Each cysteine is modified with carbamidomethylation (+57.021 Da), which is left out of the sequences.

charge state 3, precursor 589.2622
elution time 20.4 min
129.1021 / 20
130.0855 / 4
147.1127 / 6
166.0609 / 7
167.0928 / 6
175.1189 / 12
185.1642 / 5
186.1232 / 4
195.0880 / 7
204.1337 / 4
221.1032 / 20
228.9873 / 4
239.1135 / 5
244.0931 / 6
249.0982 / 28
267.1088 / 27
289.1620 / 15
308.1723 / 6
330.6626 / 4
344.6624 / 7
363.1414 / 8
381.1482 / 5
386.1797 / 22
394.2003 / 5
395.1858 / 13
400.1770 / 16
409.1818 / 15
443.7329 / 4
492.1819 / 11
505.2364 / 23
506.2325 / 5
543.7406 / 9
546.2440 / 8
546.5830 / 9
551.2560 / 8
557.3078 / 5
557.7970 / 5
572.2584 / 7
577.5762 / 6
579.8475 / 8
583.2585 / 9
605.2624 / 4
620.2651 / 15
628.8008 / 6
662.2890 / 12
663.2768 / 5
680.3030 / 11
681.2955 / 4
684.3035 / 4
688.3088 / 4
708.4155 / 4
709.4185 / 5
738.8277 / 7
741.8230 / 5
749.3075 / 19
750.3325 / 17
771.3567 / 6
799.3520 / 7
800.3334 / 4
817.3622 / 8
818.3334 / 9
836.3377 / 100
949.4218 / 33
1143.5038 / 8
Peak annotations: 167.0928 -> int(GH-CO) | 175.1189 -> y1 | 195.0880 -> int(GH) | 239.1135 -> a2 | 244.0931 -> int(NE) | 249.0982 -> b2-H2O | 267.1088 -> b2 | 289.1620 -> y2 | 308.1723 -> int(LGH) | 363.1414 -> b3-H2O | 381.1482 -> b3 | 400.1770 -> b7-H2O++ | 409.1818 -> b7++ | 492.1819 -> b4-H2O | 505.2364 -> y4 | 543.7406 -> y9++ | 572.2584 -> y10++ | 583.2585 -> precursor-H2O+++ | 605.2624 -> b5-H2O | 620.2651 -> y5 | 628.8008 -> y11++ | 662.2890 -> b6-H2O | 663.2768 -> b6-NH3 | 680.3030 -> b6 | 684.3035 -> y12-H2O++ | 741.8230 -> y13-NH3++ | 749.3075 -> y6 | 750.3325 -> y13++ | 799.3520 -> b7-H2O | 800.3334 -> b7-NH3 | 817.3622 -> b7 | 818.3334 -> y7-H2O | 836.3377 -> y7 | 949.4218 -> y8 | 1143.5038 -> y10
Leading candidate: EHNELGHISEDSENR
Chance of being right: 99%
Modifications: none
Formula: C70H108N24O30
Monoisotopic mass: 1764.7663 Da
Error: -0.9 ppm
Share of listed intensity explained: 69%
Backbone bonds with an ion: 12 of 14
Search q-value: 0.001
Precursor neutral mass: 1764.765 Da
Peptide ends: one end was not made by the enzyme

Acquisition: Sample details: organism: Metallosphaera javensis; material: whole cells; treatment: none (host monoculture). Protease: trypsin. MS instrument: Orbitrap Exploris 480 | fragmentation: HCD.